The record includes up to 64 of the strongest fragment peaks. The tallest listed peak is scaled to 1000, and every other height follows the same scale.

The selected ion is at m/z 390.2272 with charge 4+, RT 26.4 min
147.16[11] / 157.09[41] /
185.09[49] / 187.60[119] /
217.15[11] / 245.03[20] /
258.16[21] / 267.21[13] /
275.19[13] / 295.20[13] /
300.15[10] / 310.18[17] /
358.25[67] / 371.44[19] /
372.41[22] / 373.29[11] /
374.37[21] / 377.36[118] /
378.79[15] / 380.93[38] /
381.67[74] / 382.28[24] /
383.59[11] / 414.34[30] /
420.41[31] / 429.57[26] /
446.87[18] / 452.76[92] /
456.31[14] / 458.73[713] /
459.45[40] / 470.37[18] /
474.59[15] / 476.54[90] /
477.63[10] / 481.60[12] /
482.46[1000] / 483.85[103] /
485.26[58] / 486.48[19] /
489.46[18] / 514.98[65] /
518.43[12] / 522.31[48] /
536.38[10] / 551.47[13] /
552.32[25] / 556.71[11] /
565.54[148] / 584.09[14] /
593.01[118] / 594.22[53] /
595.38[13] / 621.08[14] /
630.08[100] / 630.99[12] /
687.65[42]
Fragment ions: 157.09 a2+; 185.09 b2+; 187.60 y3++; 258.16 y2-NH3+; 374.37 y3+; 377.36 y10+++; 452.76 y12-H2O+++; 458.73 y12+++; 482.46 y13+++; 514.98 y9++; 565.54 y10++; 593.01 b11++; 630.08 y11++; 687.65 y12++
Putative peptide: IADETGIKQIDVKK (confident)
Calculated monoisotopic mass: 1556.8774 Da | Matched intensity: 70% | Bonds covered: 6 of 13 | Residues the ladder does not order: G6-D11, V12-K14

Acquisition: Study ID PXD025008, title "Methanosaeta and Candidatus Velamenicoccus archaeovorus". The digest was prepared with trypsin. Acquired on LTQ Orbitrap Velos with CID. Low-resolution MS/MS; allow 0.5 m/z on fragment masses.